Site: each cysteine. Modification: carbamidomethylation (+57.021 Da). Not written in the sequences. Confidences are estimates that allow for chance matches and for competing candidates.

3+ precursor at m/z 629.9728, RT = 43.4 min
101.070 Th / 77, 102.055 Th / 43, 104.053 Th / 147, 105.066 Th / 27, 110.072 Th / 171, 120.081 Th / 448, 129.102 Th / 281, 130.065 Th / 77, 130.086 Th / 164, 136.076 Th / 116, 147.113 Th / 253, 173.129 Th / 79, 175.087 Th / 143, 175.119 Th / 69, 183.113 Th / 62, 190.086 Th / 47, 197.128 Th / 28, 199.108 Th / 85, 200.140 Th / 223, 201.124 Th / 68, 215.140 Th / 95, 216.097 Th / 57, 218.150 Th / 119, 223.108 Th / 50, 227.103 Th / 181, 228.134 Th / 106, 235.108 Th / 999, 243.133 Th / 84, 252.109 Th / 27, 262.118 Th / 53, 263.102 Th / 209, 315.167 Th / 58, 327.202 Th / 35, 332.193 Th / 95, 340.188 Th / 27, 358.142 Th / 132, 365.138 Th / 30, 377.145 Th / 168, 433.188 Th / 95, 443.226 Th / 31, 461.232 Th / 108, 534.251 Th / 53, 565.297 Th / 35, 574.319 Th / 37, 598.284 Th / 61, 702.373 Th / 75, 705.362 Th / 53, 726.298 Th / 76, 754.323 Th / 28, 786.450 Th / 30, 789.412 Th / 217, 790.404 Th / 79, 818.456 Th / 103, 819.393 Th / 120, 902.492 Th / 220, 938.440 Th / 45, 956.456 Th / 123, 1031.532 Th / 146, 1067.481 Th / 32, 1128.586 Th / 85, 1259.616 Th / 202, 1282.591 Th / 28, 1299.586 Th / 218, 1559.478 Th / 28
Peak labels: 101.07 = imm(Q); 102.06 = imm(E); 104.05 = imm(M); 110.07 = imm(H); 120.08 = imm(F); 129.10 = y1-H2O; 130.09 = y1-NH3; 147.11 = y1; 200.14 = y2-H2O; 201.12 = y2-NH3; 215.14 = IE-CO internal; 216.10 = SQ internal; 218.15 = y2; 228.13 = NL internal; 235.11 = a2; 243.13 = IE internal; 252.11 = HN internal; 262.12 = FN internal; 263.10 = b2; 315.17 = y3-NH3; 327.20 = NLV internal; 332.19 = y3; 377.15 = b3; 443.23 = y4-H2O; 461.23 = y4; 534.25 = y9-NH3²⁺; 574.32 = y5; 598.28 = y10-NH3²⁺; 705.36 = y6; 956.46 = y8; 1282.59 = y11-NH3
Top hit: DFNLVSQQHNMIENAK (prob. 0.99)
Modifications: none
Intensity explained: 60%
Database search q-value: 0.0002
Source protein: Methyl-accepting chemotaxis protein (TPE_1408, S5ZZV9)
Protein positions: 208-223
Observed mass: 1886.897 Da
Residues the ladder does not order: D1-F2, L4-Q8, H9-N10

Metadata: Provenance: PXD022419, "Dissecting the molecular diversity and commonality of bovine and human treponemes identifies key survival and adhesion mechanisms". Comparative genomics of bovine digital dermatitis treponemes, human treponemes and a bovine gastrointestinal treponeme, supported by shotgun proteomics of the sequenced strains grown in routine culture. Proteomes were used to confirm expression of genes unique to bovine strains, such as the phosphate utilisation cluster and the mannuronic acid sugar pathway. Recorded for this sample: organism: Treponema pedis; material: cell pellet. Enzyme used for proteolysis: trypsin. Measured on Q Exactive.